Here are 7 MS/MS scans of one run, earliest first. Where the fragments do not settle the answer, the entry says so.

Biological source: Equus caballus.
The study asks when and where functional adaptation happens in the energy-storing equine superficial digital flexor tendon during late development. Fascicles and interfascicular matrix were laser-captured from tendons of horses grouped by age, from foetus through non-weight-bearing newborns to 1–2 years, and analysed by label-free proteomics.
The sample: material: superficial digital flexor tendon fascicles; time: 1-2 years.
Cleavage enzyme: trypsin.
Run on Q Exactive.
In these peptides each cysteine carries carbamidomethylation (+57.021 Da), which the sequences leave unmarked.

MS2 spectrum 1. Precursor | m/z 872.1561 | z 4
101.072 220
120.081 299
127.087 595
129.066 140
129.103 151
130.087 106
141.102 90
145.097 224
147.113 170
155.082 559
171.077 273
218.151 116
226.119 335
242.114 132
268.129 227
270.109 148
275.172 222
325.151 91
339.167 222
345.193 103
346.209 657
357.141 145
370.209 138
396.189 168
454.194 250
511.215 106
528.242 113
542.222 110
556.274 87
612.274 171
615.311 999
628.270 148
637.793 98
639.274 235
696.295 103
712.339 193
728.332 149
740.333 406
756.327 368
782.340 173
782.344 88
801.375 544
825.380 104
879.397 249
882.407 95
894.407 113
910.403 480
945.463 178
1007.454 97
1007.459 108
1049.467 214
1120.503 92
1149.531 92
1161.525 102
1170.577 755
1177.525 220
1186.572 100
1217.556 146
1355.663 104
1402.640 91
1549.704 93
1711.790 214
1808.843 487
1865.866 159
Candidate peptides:
- GAP(+15.99)GDRGEPGPP(+15.99)GPAGFAGPP(+15.99)GADGQP(+15.99)GAKGEPGDAGAK [35%]
- GAPGDRGEP(+15.99)GPP(+15.99)GPAGFAGPP(+15.99)GADGQP(+15.99)GAKGEPGDAGAK [30%]
Same sequence; the site is what is uncertain.
Peak labels (best match): 101.072 is a2, 120.081 is imm F, 127.087 is internal PG-CO, 129.066 is b2, 129.103 is y1-H2O, 130.087 is y1-NH3, 147.113 is y1, 155.082 is internal PG, 171.077 is internal P(+15.99)G, 218.151 is y2, 226.119 is internal GPA, 242.114 is b3, 268.129 is internal GPP(+15.99), 270.109 is internal PGD, 275.172 is y3, 325.151 is internal GPP(+15.99)G, 339.167 is internal P(+15.99)GPA, 346.209 is y4, 357.141 is internal AP(+15.99)GD, 370.209 is internal P(+15.99)GAK, 396.189 is internal P(+15.99)GPAG, 454.194 is internal PP(+15.99)GAD, 511.215 is internal PP(+15.99)GADG, 542.222 is internal P(+15.99)GADGQ, 556.274 is internal P(+15.99)GAKGE, 615.311 is y7, 628.270 is internal P(+15.99)GDRGE, 637.793 is b14++, 728.332 is a8, 756.327 is b8, 801.375 is y9, 879.397 is b20-NH3++, 882.407 is a10, 910.403 is b10, 1007.454 is b11, 1120.503 is b12, 1149.531 is a13, 1170.577 is y13, 1177.525 is b13, 1355.663 is y15, 1402.640 is b16, 1549.704 is b17, 1711.790 is y19, 1808.843 is y20, 1865.866 is y21

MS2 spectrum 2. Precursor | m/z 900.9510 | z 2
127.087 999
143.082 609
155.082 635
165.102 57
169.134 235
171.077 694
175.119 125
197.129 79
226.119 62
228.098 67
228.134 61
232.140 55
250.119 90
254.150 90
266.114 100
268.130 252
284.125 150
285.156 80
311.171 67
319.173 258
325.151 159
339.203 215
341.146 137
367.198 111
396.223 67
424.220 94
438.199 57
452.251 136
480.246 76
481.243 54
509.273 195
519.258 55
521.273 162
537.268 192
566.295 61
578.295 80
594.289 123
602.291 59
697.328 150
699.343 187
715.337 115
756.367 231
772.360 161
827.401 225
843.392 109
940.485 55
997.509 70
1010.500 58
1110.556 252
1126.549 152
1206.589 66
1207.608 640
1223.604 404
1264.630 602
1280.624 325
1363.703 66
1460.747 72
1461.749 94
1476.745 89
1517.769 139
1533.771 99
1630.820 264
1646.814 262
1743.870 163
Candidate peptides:
- GPP(+15.99)GP(+15.99)VGPP(+15.99)GLAGPPGESGR [35%]
- GP(+15.99)P(+15.99)GPVGPP(+15.99)GLAGPPGESGR [35%]
Same sequence; the site is what is uncertain.
Peak labels (best match): 127.087 is a2, 143.082 is internal P(+15.99)G-CO, 155.082 is b2, 171.077 is internal P(+15.99)G, 175.119 is y1, 226.119 is internal AGP, 232.140 is y2, 250.119 is b3-H2O, 254.150 is internal VGP, 268.130 is b3, 284.125 is internal P(+15.99)GP(+15.99), 319.173 is y3, 325.151 is b4, 339.203 is internal LAGP, 367.198 is internal P(+15.99)VGP, 438.199 is b5, 452.251 is internal PP(+15.99)GLA, 480.246 is internal PP(+15.99)GP(+15.99)V, 509.273 is a6, 519.258 is b6-H2O, 537.268 is b6, 566.295 is a7, 594.289 is b7, 602.291 is y6, 699.343 is y7, 756.367 is y8, 827.401 is y9, 940.485 is y10, 997.509 is y11, 1110.556 is y12, 1207.608 is y13, 1264.630 is y14, 1363.703 is y15, 1476.745 is y16, 1533.771 is y17, 1646.814 is y18, 1743.870 is y19

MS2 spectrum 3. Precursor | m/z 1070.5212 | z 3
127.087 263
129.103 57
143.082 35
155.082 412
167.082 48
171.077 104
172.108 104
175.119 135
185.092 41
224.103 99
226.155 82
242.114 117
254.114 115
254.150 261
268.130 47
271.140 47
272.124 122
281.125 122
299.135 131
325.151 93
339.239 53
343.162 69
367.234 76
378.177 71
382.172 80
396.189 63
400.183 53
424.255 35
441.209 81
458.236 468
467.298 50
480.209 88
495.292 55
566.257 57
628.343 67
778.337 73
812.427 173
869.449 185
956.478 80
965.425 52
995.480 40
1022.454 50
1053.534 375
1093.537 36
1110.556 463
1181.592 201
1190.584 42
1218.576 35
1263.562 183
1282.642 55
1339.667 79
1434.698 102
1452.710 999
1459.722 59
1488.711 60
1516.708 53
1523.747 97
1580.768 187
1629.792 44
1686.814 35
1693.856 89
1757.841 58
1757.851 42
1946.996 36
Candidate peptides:
- GPSGPP(+15.99)GPDGNKGEPGVLGAP(+15.99)GTAGPSGPSGLPGER [70%]
Peak labels: 127.087 is a2, 143.082 is internal P(+15.99)G-CO, 155.082 is b2, 167.082 is internal PS-H2O, 171.077 is internal P(+15.99)G, 175.119 is y1, 185.092 is internal PS, 224.103 is b3-H2O, 242.114 is b3, 254.114 is internal P(+15.99)GT-H2O, 254.150 is internal PGV, 268.130 is internal GPP(+15.99), 271.140 is a4, 272.124 is internal P(+15.99)GT, 281.125 is b4-H2O, 299.135 is b4, 325.151 is internal GPP(+15.99)G, 343.162 is internal AP(+15.99)GT, 367.234 is internal PGVL, 378.177 is b5-H2O, 396.189 is b5, 400.183 is internal P(+15.99)GTAG, 424.255 is internal PGVLG, 441.209 is y4-NH3, 458.236 is y4, 480.209 is internal PP(+15.99)GPD, 495.292 is internal PGVLGA, 566.257 is b7, 628.343 is y6, 778.337 is b9, 812.427 is y8, 869.449 is y9, 956.478 is y10, 1053.534 is y11, 1093.537 is y12-NH3, 1110.556 is y12, 1181.592 is y13, 1263.562 is b14, 1282.642 is y14, 1339.667 is y15, 1434.698 is y16-H2O, 1452.710 is y16, 1488.711 is a17, 1516.708 is b17, 1523.747 is y17, 1580.768 is y18, 1629.792 is b18, 1686.814 is b19, 1693.856 is y19, 1757.841 is b20, 1946.996 is y22

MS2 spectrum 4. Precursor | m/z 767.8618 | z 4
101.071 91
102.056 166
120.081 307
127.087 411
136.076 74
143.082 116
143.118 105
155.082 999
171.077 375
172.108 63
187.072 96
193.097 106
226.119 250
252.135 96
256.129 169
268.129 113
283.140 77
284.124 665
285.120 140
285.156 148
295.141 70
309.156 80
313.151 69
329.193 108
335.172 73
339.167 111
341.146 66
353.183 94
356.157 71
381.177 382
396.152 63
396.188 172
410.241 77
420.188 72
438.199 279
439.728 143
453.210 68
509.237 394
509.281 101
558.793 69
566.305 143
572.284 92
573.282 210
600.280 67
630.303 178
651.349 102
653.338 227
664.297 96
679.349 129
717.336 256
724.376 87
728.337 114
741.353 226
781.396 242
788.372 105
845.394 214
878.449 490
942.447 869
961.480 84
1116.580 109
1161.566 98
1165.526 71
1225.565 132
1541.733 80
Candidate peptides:
- GLP(+15.99)GPP(+15.99)GAP(+15.99)GPQGFQGPPGEPGEPGASGP(+15.99)MGPR [30%]
Peak labels: 101.071 is imm Q, 102.056 is imm E, 120.081 is imm F, 143.118 is a2, 226.119 is internal PGA, 252.135 is internal GPP, 268.129 is internal P(+15.99)GP, 283.140 is internal GPQ, 284.124 is internal PGE, 309.156 is internal GPPG, 313.151 is internal PGAS, 329.193 is y3, 339.167 is internal PP(+15.99)GA, 341.146 is internal GEPG, 381.177 is internal P(+15.99)GPP(+15.99), 396.188 is internal P(+15.99)GPQ, 438.199 is internal P(+15.99)GPP(+15.99)G, 453.210 is internal P(+15.99)GPQG, 509.237 is internal P(+15.99)GPP(+15.99)GA, 573.282 is y5, 600.280 is internal P(+15.99)GPQGF, 630.303 is y6, 717.336 is y7, 788.372 is y8, 845.394 is y9, 942.447 is y10, 1225.565 is y13

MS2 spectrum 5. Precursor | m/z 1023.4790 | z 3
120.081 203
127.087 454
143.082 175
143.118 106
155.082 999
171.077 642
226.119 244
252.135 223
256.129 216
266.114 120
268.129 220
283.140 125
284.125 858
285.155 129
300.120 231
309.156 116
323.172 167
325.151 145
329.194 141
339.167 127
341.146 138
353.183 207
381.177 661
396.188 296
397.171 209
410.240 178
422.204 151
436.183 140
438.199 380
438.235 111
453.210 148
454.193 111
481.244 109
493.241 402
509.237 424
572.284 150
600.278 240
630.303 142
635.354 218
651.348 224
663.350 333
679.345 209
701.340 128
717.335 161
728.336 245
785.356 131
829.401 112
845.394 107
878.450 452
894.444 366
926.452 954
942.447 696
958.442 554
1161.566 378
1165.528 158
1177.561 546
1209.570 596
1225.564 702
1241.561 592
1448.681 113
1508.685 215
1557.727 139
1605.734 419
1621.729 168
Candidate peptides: no confident match

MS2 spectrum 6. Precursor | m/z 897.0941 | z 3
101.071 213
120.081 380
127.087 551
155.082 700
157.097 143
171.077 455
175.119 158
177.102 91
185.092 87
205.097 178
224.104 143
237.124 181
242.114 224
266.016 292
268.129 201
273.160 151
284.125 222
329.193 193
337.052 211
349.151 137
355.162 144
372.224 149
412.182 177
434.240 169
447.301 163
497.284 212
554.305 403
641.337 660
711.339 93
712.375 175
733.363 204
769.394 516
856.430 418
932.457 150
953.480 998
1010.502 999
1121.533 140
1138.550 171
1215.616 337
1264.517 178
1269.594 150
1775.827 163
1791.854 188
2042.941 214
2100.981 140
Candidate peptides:
- GFSGLQGPP(+15.99)GPP(+15.99)GSPGEQGPSGASGPAGPR [55%]
Peak labels: 101.071 is imm Q, 120.081 is imm F, 127.087 is internal GP-CO, 155.082 is internal GP, 157.097 is internal SP-CO, 171.077 is internal P(+15.99)G, 175.119 is y1, 177.102 is a2, 185.092 is internal SP, 205.097 is b2, 224.104 is internal GSP-H2O, 242.114 is internal GSP, 268.129 is internal GPP(+15.99), 284.125 is internal PGE, 329.193 is y3, 349.151 is b4, 355.162 is internal PP(+15.99)GS, 412.182 is internal PGEQ, 497.284 is y5, 554.305 is y6, 641.337 is y7, 711.339 is y16++, 712.375 is y8, 769.394 is y9, 856.430 is y10, 953.480 is y11, 1010.502 is y12, 1121.533 is y13-NH3, 1138.550 is y13, 1775.827 is y20, 2042.941 is y23

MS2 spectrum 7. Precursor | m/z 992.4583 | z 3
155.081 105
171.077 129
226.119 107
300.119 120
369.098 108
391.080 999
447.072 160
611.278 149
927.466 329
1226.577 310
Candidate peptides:
- GPP(+15.99)GASGAP(+15.99)GPQGFQGPAGEP(+15.99)GEP(+15.99)GQTGPAGAR [30%]
Peak labels: 155.081 is b2, 226.119 is internal GPA, 300.119 is internal GEP(+15.99), 611.278 is b8, 927.466 is y10, 1226.577 is y13